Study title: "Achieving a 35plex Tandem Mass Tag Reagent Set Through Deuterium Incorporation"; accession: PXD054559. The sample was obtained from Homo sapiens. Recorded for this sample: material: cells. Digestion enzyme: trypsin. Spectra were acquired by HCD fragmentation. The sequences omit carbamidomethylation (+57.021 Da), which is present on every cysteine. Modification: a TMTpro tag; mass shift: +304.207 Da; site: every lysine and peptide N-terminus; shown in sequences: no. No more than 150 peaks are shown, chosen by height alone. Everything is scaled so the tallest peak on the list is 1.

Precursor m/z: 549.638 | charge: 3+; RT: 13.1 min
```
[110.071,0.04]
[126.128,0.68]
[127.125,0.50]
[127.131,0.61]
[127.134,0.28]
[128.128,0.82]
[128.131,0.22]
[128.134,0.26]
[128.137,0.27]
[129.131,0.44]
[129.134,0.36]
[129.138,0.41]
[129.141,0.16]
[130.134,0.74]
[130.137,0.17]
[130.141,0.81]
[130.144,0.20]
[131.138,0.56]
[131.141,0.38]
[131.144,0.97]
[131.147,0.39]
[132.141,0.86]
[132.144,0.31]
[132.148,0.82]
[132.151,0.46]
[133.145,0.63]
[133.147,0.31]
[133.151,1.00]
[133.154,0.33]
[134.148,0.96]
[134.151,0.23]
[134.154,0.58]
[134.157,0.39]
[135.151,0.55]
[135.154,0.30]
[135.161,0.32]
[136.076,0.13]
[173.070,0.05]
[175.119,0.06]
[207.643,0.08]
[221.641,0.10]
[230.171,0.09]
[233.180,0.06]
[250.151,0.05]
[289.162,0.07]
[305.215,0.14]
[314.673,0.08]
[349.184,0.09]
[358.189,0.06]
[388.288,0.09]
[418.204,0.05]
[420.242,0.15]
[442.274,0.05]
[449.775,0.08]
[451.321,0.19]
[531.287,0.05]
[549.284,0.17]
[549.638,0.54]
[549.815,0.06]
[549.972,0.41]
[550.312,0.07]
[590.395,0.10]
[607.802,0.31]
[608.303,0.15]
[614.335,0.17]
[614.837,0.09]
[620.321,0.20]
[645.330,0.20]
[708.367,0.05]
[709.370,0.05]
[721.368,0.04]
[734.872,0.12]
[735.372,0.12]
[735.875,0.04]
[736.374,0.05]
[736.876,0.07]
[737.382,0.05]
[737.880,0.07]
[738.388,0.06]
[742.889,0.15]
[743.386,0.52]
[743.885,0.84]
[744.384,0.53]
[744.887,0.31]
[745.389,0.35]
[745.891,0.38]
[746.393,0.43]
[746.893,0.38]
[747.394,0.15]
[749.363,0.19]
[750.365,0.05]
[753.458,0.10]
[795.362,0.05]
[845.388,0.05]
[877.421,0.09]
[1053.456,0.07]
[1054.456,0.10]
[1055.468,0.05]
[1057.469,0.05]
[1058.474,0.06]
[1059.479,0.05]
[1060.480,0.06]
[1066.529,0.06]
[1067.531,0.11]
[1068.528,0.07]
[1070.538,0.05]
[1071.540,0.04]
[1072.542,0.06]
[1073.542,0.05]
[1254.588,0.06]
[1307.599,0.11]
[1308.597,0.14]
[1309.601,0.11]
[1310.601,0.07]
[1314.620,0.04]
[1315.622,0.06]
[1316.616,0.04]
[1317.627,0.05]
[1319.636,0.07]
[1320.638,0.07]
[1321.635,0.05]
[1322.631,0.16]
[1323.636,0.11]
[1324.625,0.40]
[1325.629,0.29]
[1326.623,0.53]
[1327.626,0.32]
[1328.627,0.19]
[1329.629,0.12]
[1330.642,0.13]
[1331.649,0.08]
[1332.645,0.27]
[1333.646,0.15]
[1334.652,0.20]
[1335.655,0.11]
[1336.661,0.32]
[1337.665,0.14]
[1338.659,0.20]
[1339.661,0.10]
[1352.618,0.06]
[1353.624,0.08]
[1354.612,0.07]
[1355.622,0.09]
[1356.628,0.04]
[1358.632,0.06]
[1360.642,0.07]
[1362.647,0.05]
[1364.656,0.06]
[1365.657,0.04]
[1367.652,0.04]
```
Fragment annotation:
126.13  reporter ion
127.13  reporter ion
127.13  reporter ion
127.13  reporter ion
128.13  reporter ion
128.13  reporter ion
128.13  reporter ion
128.14  reporter ion
129.13  reporter ion
129.13  reporter ion
129.14  reporter ion
129.14  reporter ion
130.13  reporter ion
130.14  reporter ion
130.14  reporter ion
130.14  reporter ion
131.14  reporter ion
131.14  reporter ion
131.14  reporter ion
131.15  reporter ion
132.14  reporter ion
132.14  reporter ion
132.15  reporter ion
132.15  reporter ion
133.15  reporter ion
133.15  reporter ion
133.15  reporter ion
133.15  reporter ion
134.15  reporter ion
134.15  reporter ion
134.15  reporter ion
134.16  reporter ion
135.15  reporter ion
135.15  reporter ion
135.16  reporter ion
136.08  Y immonium
305.22  whole tag
420.24  b1
449.78  y4^2
451.32  y1
549.64  prec^3
549.97  prec^3 iso1
590.40  y2-17
614.34  y7^2
614.84  y7^2 iso1
620.32  b3
721.37  a4
749.36  b4
750.37  b4 iso1
753.46  y3-17
877.42  b5
Ranking: {"DEAEQYRK": "90%"}
Calculated mass: 1645.8921 Da
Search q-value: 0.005
Protein: Splicing factor 3B subunit 1 (SF3B1, O75533)
Taxon: Homo sapiens
Precursor neutral mass: 1645.892 Da
Order not fixed by the main ion series: E2-A3, Y6-R7